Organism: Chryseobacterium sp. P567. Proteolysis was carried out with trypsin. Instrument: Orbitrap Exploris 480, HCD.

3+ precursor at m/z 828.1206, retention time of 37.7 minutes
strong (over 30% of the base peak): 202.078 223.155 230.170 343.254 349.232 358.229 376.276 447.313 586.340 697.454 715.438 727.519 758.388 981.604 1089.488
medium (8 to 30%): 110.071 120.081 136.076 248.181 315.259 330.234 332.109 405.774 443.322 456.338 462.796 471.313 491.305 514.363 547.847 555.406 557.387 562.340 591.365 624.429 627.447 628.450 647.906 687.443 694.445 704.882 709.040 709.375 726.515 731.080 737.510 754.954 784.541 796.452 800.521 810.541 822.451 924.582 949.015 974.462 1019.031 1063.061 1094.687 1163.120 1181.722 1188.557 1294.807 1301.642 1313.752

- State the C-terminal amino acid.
  The residue is leucine or isoleucine (L/I).

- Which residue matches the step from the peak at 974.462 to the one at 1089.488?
  Difference 115.026, in line with aspartate (D) (residue mass 115.027).

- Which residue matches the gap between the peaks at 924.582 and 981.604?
  The spacing of 57.022 matches glycine (G), whose residue mass is 57.021.

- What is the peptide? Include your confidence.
  1. [+229.1629]-QIDGDTDDVLSLGNLHAK[+229.1629]L (99%)

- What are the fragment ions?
  697.454  y4
349.232  y4++
810.541  y5
405.774  y5++
924.582  y6
462.796  y6++
981.604  y7
491.305  y7++
1094.687  y8
547.847  y8++
1181.722  y9
591.365  y9++
1294.807  y10
647.906  y10++
754.954  y12++
949.015  y16++
1063.061  y18++
358.229  b1
471.313  b2
586.340  b3
758.388  b5
974.462  b7
1089.488  b8
1188.557  b9
1301.642  b10
330.234  a1
443.322  a2
822.451  parent-NH3+++
332.109  int(DTD)
110.071  imm. H
230.170  whole tag